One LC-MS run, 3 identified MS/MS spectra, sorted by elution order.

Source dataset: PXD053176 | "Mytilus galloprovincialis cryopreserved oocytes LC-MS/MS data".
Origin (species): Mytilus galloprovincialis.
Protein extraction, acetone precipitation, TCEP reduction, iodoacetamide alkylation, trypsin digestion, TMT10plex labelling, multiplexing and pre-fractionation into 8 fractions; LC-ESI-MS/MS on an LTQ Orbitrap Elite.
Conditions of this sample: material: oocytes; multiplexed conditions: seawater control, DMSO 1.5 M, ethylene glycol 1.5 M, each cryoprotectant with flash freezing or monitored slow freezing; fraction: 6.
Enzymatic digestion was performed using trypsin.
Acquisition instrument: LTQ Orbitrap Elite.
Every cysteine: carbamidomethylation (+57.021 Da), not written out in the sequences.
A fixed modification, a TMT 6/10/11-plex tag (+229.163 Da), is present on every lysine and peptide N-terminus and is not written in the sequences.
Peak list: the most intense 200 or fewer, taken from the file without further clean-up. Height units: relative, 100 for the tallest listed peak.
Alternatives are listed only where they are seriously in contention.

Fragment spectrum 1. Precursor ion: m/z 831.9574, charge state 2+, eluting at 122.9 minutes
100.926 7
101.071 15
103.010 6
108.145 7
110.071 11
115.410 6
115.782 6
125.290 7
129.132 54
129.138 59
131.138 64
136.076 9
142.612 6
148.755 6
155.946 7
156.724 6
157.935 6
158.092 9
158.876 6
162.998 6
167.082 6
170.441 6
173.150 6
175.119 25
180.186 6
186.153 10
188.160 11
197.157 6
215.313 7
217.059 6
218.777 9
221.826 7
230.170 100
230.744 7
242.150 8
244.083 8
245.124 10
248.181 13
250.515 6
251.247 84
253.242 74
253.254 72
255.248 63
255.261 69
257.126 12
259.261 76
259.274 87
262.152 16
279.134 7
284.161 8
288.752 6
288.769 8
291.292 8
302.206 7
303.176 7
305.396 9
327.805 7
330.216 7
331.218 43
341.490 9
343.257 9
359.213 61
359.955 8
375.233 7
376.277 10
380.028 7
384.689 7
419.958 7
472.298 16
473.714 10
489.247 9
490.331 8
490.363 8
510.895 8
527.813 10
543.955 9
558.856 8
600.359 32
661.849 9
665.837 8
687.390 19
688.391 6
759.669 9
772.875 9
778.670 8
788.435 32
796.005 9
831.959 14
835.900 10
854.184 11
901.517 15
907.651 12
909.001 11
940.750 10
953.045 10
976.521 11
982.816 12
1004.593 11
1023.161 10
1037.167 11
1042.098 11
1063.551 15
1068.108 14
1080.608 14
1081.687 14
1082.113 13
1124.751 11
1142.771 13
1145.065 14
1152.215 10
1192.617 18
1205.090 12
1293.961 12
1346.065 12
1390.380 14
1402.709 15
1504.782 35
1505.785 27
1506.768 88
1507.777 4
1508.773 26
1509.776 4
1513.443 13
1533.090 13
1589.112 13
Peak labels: 175.119 y1 +R, 262.152 y2 +S, 375.233 y3 +I, 976.521 y8, 1063.551 y9 +S, 359.213 b1 +E, 472.298 b2 +I, 600.359 b3 +Q, 687.390 b4 +S, 788.435 b5 +T, 901.517 b6 +L, 158.092 y1-NH3, 245.124 y2-NH3, 489.247 y4-NH3, 331.218 a1, 831.959 precursor²⁺, 101.071 immonium Q, 230.170 tag ion, 129.132 reporter, 129.138 reporter, 131.138 reporter, 688.391 b4 isotope
Suggested sequence: EIQSTLQQMISR, very strong, 99%
Mods: only the fixed ones
Mass error: +1.7 ppm
Protein: Vitellogenin (MGAL_10B083961, A0A8B6F3S5)

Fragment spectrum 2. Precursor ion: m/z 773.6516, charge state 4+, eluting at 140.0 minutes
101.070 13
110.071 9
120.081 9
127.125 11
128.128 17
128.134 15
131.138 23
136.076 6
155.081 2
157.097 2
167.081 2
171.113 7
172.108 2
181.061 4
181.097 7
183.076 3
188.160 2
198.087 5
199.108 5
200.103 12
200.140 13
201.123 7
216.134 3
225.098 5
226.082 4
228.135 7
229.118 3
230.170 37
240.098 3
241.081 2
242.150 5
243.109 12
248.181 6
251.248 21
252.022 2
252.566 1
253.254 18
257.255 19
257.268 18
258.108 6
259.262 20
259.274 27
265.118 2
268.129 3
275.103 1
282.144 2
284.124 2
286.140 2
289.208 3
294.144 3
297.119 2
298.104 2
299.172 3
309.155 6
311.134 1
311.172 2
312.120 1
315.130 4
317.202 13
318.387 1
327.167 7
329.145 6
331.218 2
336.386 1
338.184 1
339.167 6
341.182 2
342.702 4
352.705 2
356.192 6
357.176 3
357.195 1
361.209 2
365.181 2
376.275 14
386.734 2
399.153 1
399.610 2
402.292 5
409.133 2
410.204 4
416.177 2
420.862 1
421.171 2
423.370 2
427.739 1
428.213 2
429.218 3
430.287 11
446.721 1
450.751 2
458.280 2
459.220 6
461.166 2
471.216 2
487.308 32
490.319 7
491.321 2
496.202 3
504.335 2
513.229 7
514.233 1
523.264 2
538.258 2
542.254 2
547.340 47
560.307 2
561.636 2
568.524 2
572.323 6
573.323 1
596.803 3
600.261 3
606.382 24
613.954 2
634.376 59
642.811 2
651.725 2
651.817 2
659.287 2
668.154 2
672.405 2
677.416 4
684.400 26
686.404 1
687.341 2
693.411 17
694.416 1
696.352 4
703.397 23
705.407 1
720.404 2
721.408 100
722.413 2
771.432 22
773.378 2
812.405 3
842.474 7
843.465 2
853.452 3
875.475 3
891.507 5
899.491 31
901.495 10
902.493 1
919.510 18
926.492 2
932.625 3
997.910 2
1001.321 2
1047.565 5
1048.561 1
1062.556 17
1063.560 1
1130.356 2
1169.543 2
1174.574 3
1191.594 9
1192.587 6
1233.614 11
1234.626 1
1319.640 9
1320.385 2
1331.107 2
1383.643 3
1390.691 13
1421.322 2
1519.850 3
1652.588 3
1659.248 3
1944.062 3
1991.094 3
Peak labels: 376.275 y1 +K, 490.319 y2 +N, 547.340 y3 +G, 684.400 y4 +H, 342.702 y4²⁺, 771.432 y5 +S, 842.474 y6 +A, 899.491 y7 +G, 1062.556 y8 +Y, 1191.594 y9 +E, 1390.691 y11 +AQ, 317.202 b1 +S, 430.287 b2 +I, 487.308 b3 +G, 634.376 b4 +F, 721.408 b5 +S, 919.510 b7 +PT, 1047.565 b8 +Q, 523.264 y8-NH3²⁺, 1174.574 y9-NH3, 651.817 y10-NH3²⁺, 687.341 y11-NH3²⁺, 703.397 b5-H2O, 901.495 b7-H2O, 289.208 a1, 402.292 a2, 606.382 a4, 693.411 a5, 171.113 internal IG, 172.108 internal QA-CO, 181.097 internal PT-H2O, 199.108 internal PT, 200.103 internal QA, 200.140 internal NI-CO, 201.123 internal DL-CO, 225.098 internal SH, 228.135 internal NI, 229.118 internal DL, 240.098 internal QE-H2O, 242.150 internal LQ, 243.109 internal QN, 258.108 internal QE, 268.129 internal SPT-H2O, 286.140 internal SPT, 299.172 internal NIA, 309.155 internal PTQ-H2O, 311.134 internal AQE-H2O, 315.130 internal QAD, 327.167 internal PTQ, 329.145 internal AQE, 356.192 internal LQN, 357.176 internal DLQ, 416.177 internal TQAD, 421.171 internal QEY, 428.213 internal QADL, 513.229 internal PTQAD, 101.070 immonium Q, 110.071 immonium H, 120.081 immonium F, 136.076 immonium Y, 230.170 tag ion, 127.125 reporter, 128.128 reporter, 128.134 reporter, 131.138 reporter, 357.195 internal LQN isotope, 491.321 y2 isotope, 514.233 internal PTQAD isotope, 694.416 a5 isotope, 722.413 b5 isotope, 902.493 b7-H2O isotope, 1048.561 b8 isotope, 1063.560 y8 isotope
Suggested sequence: SIGFSPTQADLQNIAQEYGASHGNK, very strong, 99%
Mods: only the fixed ones
Mass error: -0.1 ppm

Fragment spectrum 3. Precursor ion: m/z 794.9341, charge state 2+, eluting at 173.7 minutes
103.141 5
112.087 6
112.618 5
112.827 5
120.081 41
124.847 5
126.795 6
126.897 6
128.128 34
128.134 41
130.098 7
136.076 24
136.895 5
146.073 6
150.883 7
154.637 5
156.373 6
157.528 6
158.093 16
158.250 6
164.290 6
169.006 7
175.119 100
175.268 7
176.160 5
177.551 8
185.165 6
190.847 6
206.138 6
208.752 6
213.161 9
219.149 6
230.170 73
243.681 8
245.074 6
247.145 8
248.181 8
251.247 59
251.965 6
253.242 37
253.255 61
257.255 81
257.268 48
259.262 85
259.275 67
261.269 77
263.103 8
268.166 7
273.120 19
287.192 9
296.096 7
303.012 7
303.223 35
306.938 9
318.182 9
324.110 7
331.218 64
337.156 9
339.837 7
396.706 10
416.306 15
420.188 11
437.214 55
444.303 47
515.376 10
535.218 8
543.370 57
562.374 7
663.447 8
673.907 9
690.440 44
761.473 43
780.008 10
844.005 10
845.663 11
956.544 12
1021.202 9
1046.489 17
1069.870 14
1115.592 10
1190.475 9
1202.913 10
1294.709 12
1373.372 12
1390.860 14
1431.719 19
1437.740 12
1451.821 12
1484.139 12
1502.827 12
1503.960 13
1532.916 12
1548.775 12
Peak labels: 175.119 y1 +R, 437.214 y3 +FD, 1046.489 y8, 331.218 b1 +T, 444.303 b2 +L, 543.370 b3 +V, 690.440 b4 +F, 761.473 b5 +A, 158.093 y1-NH3, 273.120 y2-NH3, 420.188 y3-NH3, 535.218 y4-NH3, 303.223 a1, 416.306 a2, 515.376 a3, 318.182 internal VFA, 112.087 immonium R-NH3, 120.081 immonium F, 136.076 immonium Y, 230.170 tag ion, 128.128 reporter, 128.134 reporter
Suggested sequence: TLVFAIYDFDR, very strong, 99%
Mods: only the fixed ones
Mass error: +2.3 ppm
Protein: Synaptotagmin-1 (MGAL_10B034808, A0A8B6EYT5)